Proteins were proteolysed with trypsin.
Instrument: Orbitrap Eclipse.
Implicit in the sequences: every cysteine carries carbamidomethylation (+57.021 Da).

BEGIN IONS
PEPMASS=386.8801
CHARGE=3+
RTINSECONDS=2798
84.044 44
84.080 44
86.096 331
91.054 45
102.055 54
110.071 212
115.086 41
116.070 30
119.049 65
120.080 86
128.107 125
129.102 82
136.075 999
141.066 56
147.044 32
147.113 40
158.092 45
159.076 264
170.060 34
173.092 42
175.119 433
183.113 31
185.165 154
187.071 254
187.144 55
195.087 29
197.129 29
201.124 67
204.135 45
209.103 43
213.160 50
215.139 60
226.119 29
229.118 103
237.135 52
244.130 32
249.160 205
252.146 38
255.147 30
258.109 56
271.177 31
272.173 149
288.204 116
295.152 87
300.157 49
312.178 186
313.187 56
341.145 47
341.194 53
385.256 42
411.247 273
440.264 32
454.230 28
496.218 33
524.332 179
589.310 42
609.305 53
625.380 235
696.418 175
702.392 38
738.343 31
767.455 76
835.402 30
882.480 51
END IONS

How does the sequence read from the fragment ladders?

Taking the precursor at m/z 386.8801 with its charge of 3+, we get a neutral mass of 1157.618 Da.

The y ions, taken from the C-terminus, build up from water plus a proton (19.018):
y1 175.119: +156.101 = R
y2 312.178: +137.059 = H
y3 411.247: +99.069 = V
y4 524.332: +113.085 = L/I
y5 625.380: +101.048 = T
y6 696.418: +71.038 = A
y7 767.455: +71.037 = A
y8 882.480: +115.025 = D
Step from the final y ion to the whole peptide (MH+): 276.15 = a mass that would fit L/I + Y

Sequence with mass gaps: {276.15}DAATLVHR. L stands for leucine or isoleucine, which have the same mass.

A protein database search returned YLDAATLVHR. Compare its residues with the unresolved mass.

YL weighs 276.147, for the gap of 276.15.
Calculated mass 1157.619 Da; observed 1157.618 Da.

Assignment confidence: 99%
Matched peaks:
mz,ion
86.096,L/I immonium
110.071,H immonium
136.075,Y immonium
158.092,y1-NH3
159.076,int. DA-CO
173.092,int. AT
175.119,y1
185.165,int. LV-CO
187.071,int. DA
187.144,int. TL-CO
197.129,int. TL-H2O
201.124,int. LD-CO
213.160,int. LV
215.139,int. TL
226.119,int. AAT-H2O
229.118,int. LD
237.135,int. VH
244.130,int. AAT
249.160,a2
258.109,int. DAA
295.152,y2-NH3
300.157,int. LDA
312.178,y2
411.247,y3
524.332,y4
625.380,y5
696.418,y6
767.455,y7
882.480,y8